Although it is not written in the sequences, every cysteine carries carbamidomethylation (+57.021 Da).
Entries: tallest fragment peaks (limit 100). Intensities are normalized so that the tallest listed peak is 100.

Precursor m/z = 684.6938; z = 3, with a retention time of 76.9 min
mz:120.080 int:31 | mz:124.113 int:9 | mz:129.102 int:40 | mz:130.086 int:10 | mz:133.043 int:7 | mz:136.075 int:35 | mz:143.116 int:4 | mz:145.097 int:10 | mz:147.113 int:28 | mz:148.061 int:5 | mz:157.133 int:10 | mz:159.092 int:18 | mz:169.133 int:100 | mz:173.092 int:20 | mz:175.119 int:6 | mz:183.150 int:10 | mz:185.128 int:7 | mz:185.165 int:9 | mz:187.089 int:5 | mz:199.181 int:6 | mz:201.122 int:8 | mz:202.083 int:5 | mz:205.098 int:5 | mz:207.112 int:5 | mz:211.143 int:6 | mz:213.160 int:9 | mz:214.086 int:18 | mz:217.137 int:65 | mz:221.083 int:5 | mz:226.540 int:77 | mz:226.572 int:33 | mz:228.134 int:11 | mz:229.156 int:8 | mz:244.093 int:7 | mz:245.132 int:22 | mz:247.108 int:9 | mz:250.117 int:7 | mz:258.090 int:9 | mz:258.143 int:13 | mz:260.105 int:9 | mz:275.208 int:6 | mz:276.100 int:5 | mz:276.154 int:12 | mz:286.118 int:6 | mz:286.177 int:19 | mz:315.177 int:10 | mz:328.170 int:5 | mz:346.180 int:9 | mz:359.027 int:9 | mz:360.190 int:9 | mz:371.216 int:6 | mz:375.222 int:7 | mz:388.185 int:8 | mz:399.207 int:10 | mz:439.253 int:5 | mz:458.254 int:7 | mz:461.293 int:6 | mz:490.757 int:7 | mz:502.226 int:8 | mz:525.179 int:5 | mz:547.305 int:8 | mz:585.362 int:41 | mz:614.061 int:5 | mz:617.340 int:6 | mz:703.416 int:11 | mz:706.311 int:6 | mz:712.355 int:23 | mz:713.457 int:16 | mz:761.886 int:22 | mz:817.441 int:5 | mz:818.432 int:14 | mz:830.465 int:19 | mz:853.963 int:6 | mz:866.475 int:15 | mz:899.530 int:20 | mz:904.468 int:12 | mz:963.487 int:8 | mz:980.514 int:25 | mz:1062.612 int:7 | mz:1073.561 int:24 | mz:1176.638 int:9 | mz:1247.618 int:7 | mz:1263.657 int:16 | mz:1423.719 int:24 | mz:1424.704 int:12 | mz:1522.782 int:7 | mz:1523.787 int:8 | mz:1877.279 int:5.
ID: LMTAIVCSNYWKPIVEK [very strong]
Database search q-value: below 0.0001; Protein's organism: Fervidobacterium pennivorans; Specificity: one end was not made by the enzyme
Peak annotations:
129.102: y1-H2O
130.086: y1-NH3
133.043: immonium C(cam)
136.075: immonium Y
147.113: y1
159.092: immonium W
217.137: a2
245.132: b2
258.143: y2-H2O
276.154: y2
286.177: TAI internal
328.170: b3-H2O
346.180: b3
375.222: y3
399.207: b4-H2O
439.253: PIVE internal
525.179: CSNY internal
585.362: y5
712.355: y11²⁺
713.457: y6
761.886: y12²⁺
818.432: y13²⁺
853.963: y14²⁺
899.530: y7
904.468: y15²⁺
1062.612: y8
1176.638: y9
1263.657: y10
1423.719: y11
1522.782: y12
1523.787: y12+i

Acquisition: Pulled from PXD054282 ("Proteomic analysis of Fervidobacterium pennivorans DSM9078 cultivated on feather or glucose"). Biological source: Fervidobacterium pennivorans DSM 9078. Recorded for this sample: strain: DSM 9078; genome: CP003260. Protease: trypsin. Data acquired on Orbitrap Exploris 480.